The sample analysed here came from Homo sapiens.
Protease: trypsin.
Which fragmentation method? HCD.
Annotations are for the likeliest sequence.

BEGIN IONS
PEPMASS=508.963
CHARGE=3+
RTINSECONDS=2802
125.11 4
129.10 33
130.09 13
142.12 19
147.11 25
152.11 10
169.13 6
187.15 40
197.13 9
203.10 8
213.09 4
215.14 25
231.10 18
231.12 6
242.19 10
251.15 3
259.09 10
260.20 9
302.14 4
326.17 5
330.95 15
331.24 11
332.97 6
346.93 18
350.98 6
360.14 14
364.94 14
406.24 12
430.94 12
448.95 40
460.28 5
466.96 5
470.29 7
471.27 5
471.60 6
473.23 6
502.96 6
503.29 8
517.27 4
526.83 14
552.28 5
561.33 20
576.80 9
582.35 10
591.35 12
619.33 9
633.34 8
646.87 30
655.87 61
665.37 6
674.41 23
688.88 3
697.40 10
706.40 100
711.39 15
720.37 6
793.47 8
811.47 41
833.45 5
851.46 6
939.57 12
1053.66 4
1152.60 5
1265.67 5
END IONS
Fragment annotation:
147.11  y1+ +K
260.20  y2+ +L
331.24  y3+ +A
460.28  y4+ +E
561.33  y5+ +T
674.41  y6+ +L
811.47  y7+ +H
406.24  y7++
939.57  y8+ +K
470.29  y8++
526.83  y9++ +L
591.35  y10++ +E
655.87  y11++ +E
706.40  y12++ +T
471.27  y12+++
215.14  b2+ +LT
473.23  b4+ +EE
851.46  b7+ +LKH
1265.67  b11+
633.34  b11++
129.10  y1-H2O+
130.09  y1-NH3+
242.19  y2-H2O+
793.47  y7-H2O+
582.35  y10-H2O++
646.87  y11-H2O++
697.40  y12-H2O++
197.13  b2-H2O+
326.17  b3-H2O+
833.45  b7-H2O+
187.15  a2+
502.96  precursor-H2O+++
503.29  precursor-NH3+++
203.10  TE-CO internal
213.09  TE-H2O internal
231.10  TE internal
251.15  HL internal
259.09  EE internal
302.14  TEA internal
360.14  TEE internal
471.60  y12+++ 13C
Peptide: LTEELKHLTEALK
Assignment confidence: 99%
Modified residues: none
Formula: C68H117N17O22
Explained intensity: 75%
From protein: Basic leucine zipper transcriptional factor ATF-like 3 (BATF3, Q9NR55)
Protein positions: 84-96
Taxon: Homo sapiens
Neutral mass: 1523.867 Da